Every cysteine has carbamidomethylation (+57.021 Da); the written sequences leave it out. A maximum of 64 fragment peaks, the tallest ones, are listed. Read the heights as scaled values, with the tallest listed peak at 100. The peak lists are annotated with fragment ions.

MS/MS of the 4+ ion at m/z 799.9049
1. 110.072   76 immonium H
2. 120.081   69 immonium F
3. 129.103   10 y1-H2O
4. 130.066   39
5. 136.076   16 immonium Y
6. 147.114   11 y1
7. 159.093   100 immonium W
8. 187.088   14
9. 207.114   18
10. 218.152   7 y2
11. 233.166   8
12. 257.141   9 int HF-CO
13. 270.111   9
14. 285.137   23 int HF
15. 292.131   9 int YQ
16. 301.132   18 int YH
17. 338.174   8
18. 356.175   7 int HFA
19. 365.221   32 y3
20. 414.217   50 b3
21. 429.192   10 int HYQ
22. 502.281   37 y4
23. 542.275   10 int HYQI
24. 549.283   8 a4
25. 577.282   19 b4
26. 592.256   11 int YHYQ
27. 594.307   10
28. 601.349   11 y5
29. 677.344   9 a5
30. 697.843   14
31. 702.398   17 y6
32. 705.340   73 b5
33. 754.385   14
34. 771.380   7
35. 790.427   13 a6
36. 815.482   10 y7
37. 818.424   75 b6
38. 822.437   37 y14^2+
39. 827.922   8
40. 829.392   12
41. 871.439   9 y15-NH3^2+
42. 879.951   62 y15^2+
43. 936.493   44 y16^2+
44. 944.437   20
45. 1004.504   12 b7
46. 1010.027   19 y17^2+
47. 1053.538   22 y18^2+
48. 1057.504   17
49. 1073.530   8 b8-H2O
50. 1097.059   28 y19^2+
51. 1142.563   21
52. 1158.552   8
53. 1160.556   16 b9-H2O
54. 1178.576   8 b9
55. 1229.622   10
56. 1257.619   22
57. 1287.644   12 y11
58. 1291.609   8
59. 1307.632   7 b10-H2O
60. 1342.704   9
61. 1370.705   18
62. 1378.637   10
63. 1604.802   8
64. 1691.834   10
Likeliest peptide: IYHYQIWSSFLDSLRPEMDITVHFAK
Match probability: 0.99
Elemental formula: C150H218N36O40S
Calculated mass: 3195.5852 Da
Error: +1.7 ppm
Explained intensity: 76%
Cleavages seen: 18 of 25
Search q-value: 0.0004
Source protein: Acrosin (CFI, A0A6J2DFX3)
Observed mass: 3195.590 Da
Residues whose order the peaks leave open: I1-H3, S13-R15, P16-D19

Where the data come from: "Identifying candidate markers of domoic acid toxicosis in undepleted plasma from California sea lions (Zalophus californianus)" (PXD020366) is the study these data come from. Sampled organism(s): Zalophus californianus. Experimental condition: material: plasma, undepleted. Cleaved with trypsin. Instrument | Orbitrap Fusion Lumos.